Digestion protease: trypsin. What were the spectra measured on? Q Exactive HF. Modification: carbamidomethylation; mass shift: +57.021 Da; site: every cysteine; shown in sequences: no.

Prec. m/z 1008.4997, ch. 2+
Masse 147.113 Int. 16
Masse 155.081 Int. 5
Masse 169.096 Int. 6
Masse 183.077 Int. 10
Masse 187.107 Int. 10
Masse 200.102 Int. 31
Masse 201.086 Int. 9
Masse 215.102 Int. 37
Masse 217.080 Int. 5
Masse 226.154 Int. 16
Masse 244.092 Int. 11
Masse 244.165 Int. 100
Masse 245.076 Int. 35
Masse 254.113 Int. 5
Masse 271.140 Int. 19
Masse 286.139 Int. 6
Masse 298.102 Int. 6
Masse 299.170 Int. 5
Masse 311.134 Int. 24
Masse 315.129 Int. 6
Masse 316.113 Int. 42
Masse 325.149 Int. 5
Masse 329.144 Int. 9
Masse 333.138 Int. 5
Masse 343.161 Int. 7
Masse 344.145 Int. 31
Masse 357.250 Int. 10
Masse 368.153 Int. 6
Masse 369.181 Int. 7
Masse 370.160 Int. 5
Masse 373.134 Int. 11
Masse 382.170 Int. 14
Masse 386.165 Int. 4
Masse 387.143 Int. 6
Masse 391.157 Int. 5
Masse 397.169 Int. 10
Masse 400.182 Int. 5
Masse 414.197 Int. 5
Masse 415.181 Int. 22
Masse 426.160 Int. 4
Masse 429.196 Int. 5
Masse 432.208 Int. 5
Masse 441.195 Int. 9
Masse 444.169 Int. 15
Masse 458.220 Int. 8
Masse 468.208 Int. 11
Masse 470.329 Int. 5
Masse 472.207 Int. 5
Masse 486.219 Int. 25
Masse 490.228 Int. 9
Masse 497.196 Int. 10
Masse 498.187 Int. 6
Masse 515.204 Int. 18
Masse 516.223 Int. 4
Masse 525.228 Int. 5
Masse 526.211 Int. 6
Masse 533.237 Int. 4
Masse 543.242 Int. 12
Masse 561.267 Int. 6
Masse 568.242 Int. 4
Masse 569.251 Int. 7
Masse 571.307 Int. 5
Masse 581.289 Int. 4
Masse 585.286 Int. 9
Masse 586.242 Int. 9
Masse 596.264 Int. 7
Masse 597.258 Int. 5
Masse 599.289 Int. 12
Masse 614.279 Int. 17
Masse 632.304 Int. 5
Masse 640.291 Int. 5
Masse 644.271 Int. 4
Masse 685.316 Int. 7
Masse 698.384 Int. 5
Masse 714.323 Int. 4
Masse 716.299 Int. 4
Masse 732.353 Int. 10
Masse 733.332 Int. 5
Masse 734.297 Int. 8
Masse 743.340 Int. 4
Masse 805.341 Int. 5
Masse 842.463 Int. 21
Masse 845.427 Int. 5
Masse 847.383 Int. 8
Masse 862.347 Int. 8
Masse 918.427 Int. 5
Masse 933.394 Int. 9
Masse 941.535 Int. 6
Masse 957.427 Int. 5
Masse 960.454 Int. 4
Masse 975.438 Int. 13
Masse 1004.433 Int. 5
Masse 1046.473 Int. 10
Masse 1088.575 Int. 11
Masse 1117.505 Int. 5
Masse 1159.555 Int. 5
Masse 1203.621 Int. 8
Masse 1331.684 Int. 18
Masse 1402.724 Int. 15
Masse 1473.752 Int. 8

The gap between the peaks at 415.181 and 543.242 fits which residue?
Subtraction gives 128.061, which matches the residue mass of glutamine (Q) (128.059).

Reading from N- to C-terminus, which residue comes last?
K, that is, lysine.

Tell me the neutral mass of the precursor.
A neutral mass of 2014.985 Da follows from (m/z − 1.00728) × 2.

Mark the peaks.
147.113 is y(1), 244.165 is y(2), 357.250 is y(3), 470.329 is y(4), 842.463 is y(8), 941.535 is y(9), 1203.621 is y(11), 1331.684 is y(13), 1402.724 is y(14), 1473.752 is y(15), 215.102 is b(2), 344.145 is b(3), 415.181 is b(4), 543.242 is b(5), 614.279 is b(6), 685.316 is b(7), 226.154 is y(2)-H2O, 397.169 is b(4)-H2O, 525.228 is b(5)-H2O, 526.211 is b(5)-NH3, 596.264 is b(6)-H2O, 597.258 is b(6)-NH3, 187.107 is a(2), 200.102 is int AAG, 244.092 is int GAD, 271.140 is int AQA, 298.102 is int DEA-H2O, 311.134 is int EAQ-H2O, 315.129 is int AGAD, 316.113 is int DEA, 329.144 is int EAQ, 343.161 is int VGGE, 373.134 is int GGEE, 400.182 is int EAQA, 429.196 is int GEEL, 444.169 is int DEAQ

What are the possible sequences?
VDEAQAAGADFVGGEELIPK
How sure: 0.99

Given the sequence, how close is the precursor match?
The calculated m/z is 1008.4997, so the error is 0.0 ppm.